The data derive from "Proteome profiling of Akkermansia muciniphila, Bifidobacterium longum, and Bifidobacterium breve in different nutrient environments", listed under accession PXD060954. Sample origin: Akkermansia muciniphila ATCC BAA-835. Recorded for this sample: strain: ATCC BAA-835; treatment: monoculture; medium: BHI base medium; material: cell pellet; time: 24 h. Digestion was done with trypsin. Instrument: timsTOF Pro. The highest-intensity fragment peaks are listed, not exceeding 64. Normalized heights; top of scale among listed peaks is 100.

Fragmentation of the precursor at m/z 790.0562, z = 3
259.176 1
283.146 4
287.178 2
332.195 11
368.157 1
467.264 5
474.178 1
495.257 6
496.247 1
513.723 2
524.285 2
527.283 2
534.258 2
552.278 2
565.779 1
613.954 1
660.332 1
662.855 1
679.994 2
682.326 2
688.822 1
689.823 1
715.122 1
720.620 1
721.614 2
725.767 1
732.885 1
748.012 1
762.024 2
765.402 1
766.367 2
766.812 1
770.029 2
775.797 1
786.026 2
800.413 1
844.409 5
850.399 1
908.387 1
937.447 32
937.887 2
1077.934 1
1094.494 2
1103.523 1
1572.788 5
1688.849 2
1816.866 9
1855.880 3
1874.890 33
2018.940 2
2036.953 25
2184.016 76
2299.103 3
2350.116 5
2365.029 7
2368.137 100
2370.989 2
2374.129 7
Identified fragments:
y15 1572.788
y16^2+ +D 844.409
y17 +E 1816.866
y18^2+ +G 937.447
y19 +Y 2036.953
y20 +F 2184.016
y21^3+ +L 766.367
b3 +ALF 332.195
b4 +Y 495.257
b5 +G 552.278
b13^2+ 688.822
y18-H2O 1855.880
y19-H2O 2018.940
a4 467.264
a5 524.285
precursor 2368.137
FYG internal 368.157
Potential peptides:
1. ALFYGEDTASAIHDIC(cam)TLGVSK: 0.90
Elemental formula: C104H162N26O35S
Error: +2.2 ppm
Explained intensity: 72%
Organism: Akkermansia muciniphila
Observed mass: 2367.147 Da
Order taken from the database: T8-H13, D14-K22